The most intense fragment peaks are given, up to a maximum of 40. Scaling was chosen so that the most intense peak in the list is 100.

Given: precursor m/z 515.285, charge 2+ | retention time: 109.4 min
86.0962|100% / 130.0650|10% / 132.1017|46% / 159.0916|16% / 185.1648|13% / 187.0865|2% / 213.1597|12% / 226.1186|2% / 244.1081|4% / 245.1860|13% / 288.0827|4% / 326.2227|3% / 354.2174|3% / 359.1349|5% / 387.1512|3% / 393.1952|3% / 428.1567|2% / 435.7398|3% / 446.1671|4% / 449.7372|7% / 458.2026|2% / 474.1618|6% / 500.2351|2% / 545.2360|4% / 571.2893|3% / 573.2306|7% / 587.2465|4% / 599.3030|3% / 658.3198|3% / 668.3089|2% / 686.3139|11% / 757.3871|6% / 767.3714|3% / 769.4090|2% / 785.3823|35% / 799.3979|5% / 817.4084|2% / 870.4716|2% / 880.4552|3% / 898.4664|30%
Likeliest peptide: VLVDDGWIL
Confidence: 99%
Molecular formula: C49H76N10O14
Cleavages seen: 4 of 8
Protein match: Prolyl endopeptidase-like (PREPL, Q4J6C6)
Protein positions: 496-504
Neutral mass: 1028.555 Da
Marked peaks: 132.1017 = y1, 245.1860 = y2, 817.4084 = y7, 213.1597 = b2, 599.3030 = b6, 785.3823 = b7, 898.4664 = b8, 799.3979 = y7-H2O, 767.3714 = b7-H2O, 880.4552 = b8-H2O, 185.1648 = a2, 757.3871 = a7, 870.4716 = a8, 244.1081 = internal-GW, 288.0827 = internal-DDG, 359.1349 = internal-DGW, 387.1512 = internal-VDDG, 474.1618 = internal-DDGW, 86.0962 = immonium L/I, 159.0916 = immonium W

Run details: The sample was sourced from Homo sapiens. Was there a digestion step? No, the peptides were measured without protease treatment. MS instrument: Orbitrap Fusion | fragmentation: HCD.